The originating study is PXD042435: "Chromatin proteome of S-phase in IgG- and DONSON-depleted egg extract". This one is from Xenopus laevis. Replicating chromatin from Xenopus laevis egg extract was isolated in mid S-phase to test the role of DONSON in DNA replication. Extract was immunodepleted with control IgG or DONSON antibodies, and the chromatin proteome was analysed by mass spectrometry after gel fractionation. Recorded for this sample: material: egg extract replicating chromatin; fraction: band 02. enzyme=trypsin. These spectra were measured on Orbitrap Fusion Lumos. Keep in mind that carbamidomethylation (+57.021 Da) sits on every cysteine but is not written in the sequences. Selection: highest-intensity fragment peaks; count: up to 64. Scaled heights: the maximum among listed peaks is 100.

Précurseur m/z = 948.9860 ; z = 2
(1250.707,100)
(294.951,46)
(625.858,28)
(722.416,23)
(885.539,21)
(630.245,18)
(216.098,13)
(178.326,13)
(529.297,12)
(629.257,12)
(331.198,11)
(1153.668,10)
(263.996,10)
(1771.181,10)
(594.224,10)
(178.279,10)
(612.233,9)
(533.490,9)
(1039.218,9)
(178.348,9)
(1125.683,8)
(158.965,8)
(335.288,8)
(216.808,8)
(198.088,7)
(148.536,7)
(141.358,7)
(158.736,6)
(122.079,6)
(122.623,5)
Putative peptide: GSANTSEPPTANIKPTPSK
Posterior probability: 90%
Other possibilities: nothing close
PTMs: none
Chemical formula: C80H133N23O30
Bonds covered: 4 of 18
Neutral mass: 1895.957 Da
Stretches of unproven order: G1-A3, N4-E7, P8-K14, P15-T16, P17-K19
Peak identities: {"1250.707": "y12+", "625.858": "y12++", "216.098": "b3+", "529.297": "y5+", "629.257": "b7-H2O+", "331.198": "y3+", "198.088": "b3-H2O+"}